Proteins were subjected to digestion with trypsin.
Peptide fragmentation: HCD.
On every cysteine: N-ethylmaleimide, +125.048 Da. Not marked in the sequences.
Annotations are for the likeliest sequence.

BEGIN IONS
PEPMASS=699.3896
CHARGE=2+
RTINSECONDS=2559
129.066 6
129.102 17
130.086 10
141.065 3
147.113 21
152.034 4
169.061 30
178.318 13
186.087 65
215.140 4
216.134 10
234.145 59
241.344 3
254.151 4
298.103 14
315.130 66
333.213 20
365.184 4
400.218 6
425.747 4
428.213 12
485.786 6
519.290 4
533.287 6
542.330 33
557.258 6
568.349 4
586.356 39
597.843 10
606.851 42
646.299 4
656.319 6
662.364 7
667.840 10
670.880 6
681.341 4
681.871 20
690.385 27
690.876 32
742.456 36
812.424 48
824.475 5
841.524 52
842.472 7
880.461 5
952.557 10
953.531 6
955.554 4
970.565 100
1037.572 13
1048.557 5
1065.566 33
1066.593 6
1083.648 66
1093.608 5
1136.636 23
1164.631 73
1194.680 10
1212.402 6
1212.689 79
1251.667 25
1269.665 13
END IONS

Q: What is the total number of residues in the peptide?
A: The peptide has 13 residues.

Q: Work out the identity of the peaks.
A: 147.113 y1 +K | 234.145 y2 +S | 333.213 y3 +V | 586.356 y6 +PGV | 742.456 y7 +R | 841.524 y8 +V | 970.565 y9 +E | 485.786 y9++ | 1083.648 y10 +I | 542.330 y10++ | 1212.689 y11 +E | 606.851 y11++ | 670.880 y12++ +Q | 186.087 b2 +GQ | 315.130 b3 +E | 428.213 b4 +I | 557.258 b5 +E | 656.319 b6 +V | 812.424 b7 +R | 1065.566 b10 +PGV | 533.287 b10++ | 1164.631 b11 +V | 1251.667 b12 +S | 129.102 y1-H2O | 130.086 y1-NH3 | 216.134 y2-H2O | 568.349 y6-H2O | 952.557 y9-H2O | 953.531 y9-NH3 | 1194.680 y11-H2O | 597.843 y11-H2O++ | 662.364 y12-NH3++ | 169.061 b2-NH3 | 298.103 b3-NH3 | 400.218 a4 | 1037.572 a10 | 1136.636 a11 | 690.385 p-H2O++ | 690.876 p-NH3++ | 254.151 PGV internal

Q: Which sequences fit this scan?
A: GQEIEVRPGVVSK - 0.99

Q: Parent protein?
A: Eukaryotic translation initiation factor 2 subunit gamma (FGENESH: predicted gene_11.65, A0A061B552, Rhodotorula toruloides), residues 325 to 337; the same sequence is also encoded elsewhere (other genes: 1).

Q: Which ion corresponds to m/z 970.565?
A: Ion y9 is the peak at m/z 970.565: the last 9 residues (EVRPGVVSK), charge 1+.